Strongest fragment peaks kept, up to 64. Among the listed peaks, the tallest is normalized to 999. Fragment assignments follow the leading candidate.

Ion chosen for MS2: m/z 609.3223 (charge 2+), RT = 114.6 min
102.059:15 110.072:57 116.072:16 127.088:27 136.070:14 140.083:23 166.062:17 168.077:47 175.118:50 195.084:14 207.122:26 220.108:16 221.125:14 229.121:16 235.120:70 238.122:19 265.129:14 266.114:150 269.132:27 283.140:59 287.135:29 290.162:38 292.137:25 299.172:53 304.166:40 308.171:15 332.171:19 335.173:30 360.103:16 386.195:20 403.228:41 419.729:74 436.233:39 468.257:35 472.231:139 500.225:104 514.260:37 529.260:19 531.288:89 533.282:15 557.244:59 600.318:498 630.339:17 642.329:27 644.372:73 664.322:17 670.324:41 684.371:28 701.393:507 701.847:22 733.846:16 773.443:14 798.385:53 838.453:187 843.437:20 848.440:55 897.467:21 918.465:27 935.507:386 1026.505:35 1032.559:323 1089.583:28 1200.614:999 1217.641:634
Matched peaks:
110.07 imm(H)
168.08 b2-H2O
175.12 y1
207.12 internal-PH-CO
235.12 internal-PH
265.13 b3-H2O
266.11 b3-NH3
283.14 b3
287.14 y2-NH3
299.17 internal-GIQ
308.17 internal-HGI
332.17 internal-PPH
335.17 b7-H2O++
403.23 y3
419.73 y7++
436.23 internal-HGIQ
468.26 y8++
500.23 b5-NH3
514.26 y4-NH3
531.29 y4
533.28 internal-PHGIQ
557.24 b6-NH3
600.32 precursor-H2O++
630.34 internal-PPHGIQ
644.37 y5
670.32 b7-NH3
684.37 y6-NH3
701.39 y6
798.39 b8-NH3
838.45 y7
935.51 y8
1026.51 b10-NH3
1032.56 y9
1089.58 y10
1217.64 precursor
Peptide matches:
* QGPPHGIQVER | 99%
Share of listed intensity explained: 69% | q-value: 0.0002 | Peptide ends: one end was not made by the enzyme | Order taken from the database: V9-E10

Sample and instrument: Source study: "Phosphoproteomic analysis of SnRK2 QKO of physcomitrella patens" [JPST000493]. Sample details: organism: Physcomitrella patens. Enzyme: trypsin. Acquisition was done on TripleTOF 5600.